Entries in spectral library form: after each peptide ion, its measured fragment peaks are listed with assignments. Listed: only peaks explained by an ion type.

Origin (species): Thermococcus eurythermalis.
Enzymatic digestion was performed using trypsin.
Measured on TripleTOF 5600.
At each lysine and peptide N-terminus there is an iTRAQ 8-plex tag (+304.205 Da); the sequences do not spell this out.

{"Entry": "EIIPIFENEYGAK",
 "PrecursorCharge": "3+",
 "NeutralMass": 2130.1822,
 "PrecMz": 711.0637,
 "peaks": [
  {"peak_mz": 1389.7534, "ab": 24, "assignment": "b9"},
  {"peak_mz": 1146.6610, "ab": 39, "assignment": "b7"},
  {"peak_mz": 1017.6173, "ab": 58, "assignment": "b6"},
  {"peak_mz": 985.5355, "ab": 23, "assignment": "y6"},
  {"peak_mz": 870.5593, "ab": 314, "assignment": "b5"},
  {"peak_mz": 842.5619, "ab": 28, "assignment": "a5"},
  {"peak_mz": 757.4793, "ab": 56, "assignment": "b4"},
  {"peak_mz": 742.4401, "ab": 222, "assignment": "y4"},
  {"peak_mz": 660.4164, "ab": 1000, "assignment": "b3"},
  {"peak_mz": 642.4062, "ab": 70, "assignment": "b3-18"},
  {"peak_mz": 632.4231, "ab": 93, "assignment": "a3"},
  {"peak_mz": 601.2980, "ab": 37, "assignment": "int. PIFEN"},
  {"peak_mz": 579.3736, "ab": 371, "assignment": "y3"},
  {"peak_mz": 547.3354, "ab": 806, "assignment": "b2"},
  {"peak_mz": 522.3513, "ab": 137, "assignment": "y2"},
  {"peak_mz": 520.2009, "ab": 34, "assignment": "int. FENE"},
  {"peak_mz": 519.3415, "ab": 116, "assignment": "a2"},
  {"peak_mz": 487.2527, "ab": 58, "assignment": "int. PIFE"},
  {"peak_mz": 451.3135, "ab": 254, "assignment": "y1"},
  {"peak_mz": 434.2501, "ab": 643, "assignment": "b1"},
  {"peak_mz": 406.2557, "ab": 35, "assignment": "a1"},
  {"peak_mz": 391.1605, "ab": 52, "assignment": "int. FEN"},
  {"peak_mz": 305.2086, "ab": 77, "assignment": "tag ion"},
  {"peak_mz": 277.1155, "ab": 116, "assignment": "int. FE"},
  {"peak_mz": 249.1198, "ab": 48, "assignment": "int. FE-28"},
  {"peak_mz": 244.0917, "ab": 83, "assignment": "int. EN"},
  {"peak_mz": 226.0801, "ab": 105, "assignment": "int. EN-18"},
  {"peak_mz": 221.0910, "ab": 30, "assignment": "int. YG"},
  {"peak_mz": 216.0957, "ab": 39, "assignment": "int. EN-28"},
  {"peak_mz": 211.1424, "ab": 117, "assignment": "int. IP"},
  {"peak_mz": 183.1466, "ab": 160, "assignment": "int. IP-28"},
  {"peak_mz": 136.0738, "ab": 144, "assignment": "Y immonium"},
  {"peak_mz": 102.0546, "ab": 30, "assignment": "E immonium"}
]}
P(correct): 0.99

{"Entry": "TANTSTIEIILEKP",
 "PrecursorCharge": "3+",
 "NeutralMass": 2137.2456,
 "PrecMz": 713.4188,
 "peaks": [
  {"peak_mz": 1235.6689, "ab": 171, "assignment": "b9"},
  {"peak_mz": 1122.5792, "ab": 1000, "assignment": "b8"},
  {"peak_mz": 1104.6028, "ab": 144, "assignment": "b8-18"},
  {"peak_mz": 993.5544, "ab": 196, "assignment": "b7"},
  {"peak_mz": 975.5393, "ab": 227, "assignment": "b7-18"},
  {"peak_mz": 903.5693, "ab": 221, "assignment": "y5"},
  {"peak_mz": 880.4639, "ab": 824, "assignment": "b6"},
  {"peak_mz": 862.4563, "ab": 895, "assignment": "b6-18"},
  {"peak_mz": 852.4606, "ab": 107, "assignment": "a6"},
  {"peak_mz": 790.4832, "ab": 151, "assignment": "y4"},
  {"peak_mz": 779.4231, "ab": 279, "assignment": "b5"},
  {"peak_mz": 761.4063, "ab": 186, "assignment": "b5-18"},
  {"peak_mz": 692.3798, "ab": 234, "assignment": "b4"},
  {"peak_mz": 677.4147, "ab": 145, "assignment": "y3"},
  {"peak_mz": 675.4281, "ab": 227, "assignment": "int. LEK"},
  {"peak_mz": 591.3351, "ab": 387, "assignment": "b3"},
  {"peak_mz": 548.3625, "ab": 237, "assignment": "y2"},
  {"peak_mz": 477.2941, "ab": 271, "assignment": "b2"},
  {"peak_mz": 406.2560, "ab": 279, "assignment": "b1"},
  {"peak_mz": 305.2110, "ab": 353, "assignment": "tag ion"}
]}
P(correct): 0.99

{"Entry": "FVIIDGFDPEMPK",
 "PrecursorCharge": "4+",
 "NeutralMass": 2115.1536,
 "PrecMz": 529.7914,
 "peaks": [
  {"peak_mz": 1211.6749, "ab": 174, "assignment": "b8"},
  {"peak_mz": 949.5774, "ab": 174, "assignment": "b6"},
  {"peak_mz": 777.5202, "ab": 217, "assignment": "b4"},
  {"peak_mz": 664.4308, "ab": 534, "assignment": "b3"},
  {"peak_mz": 551.3469, "ab": 1000, "assignment": "b2"},
  {"peak_mz": 548.3683, "ab": 742, "assignment": "y2"},
  {"peak_mz": 523.3447, "ab": 405, "assignment": "a2"},
  {"peak_mz": 451.3101, "ab": 961, "assignment": "y1"},
  {"peak_mz": 342.1309, "ab": 186, "assignment": "int. DPE"},
  {"peak_mz": 305.2127, "ab": 393, "assignment": "tag ion"}
]}
P(correct): 0.99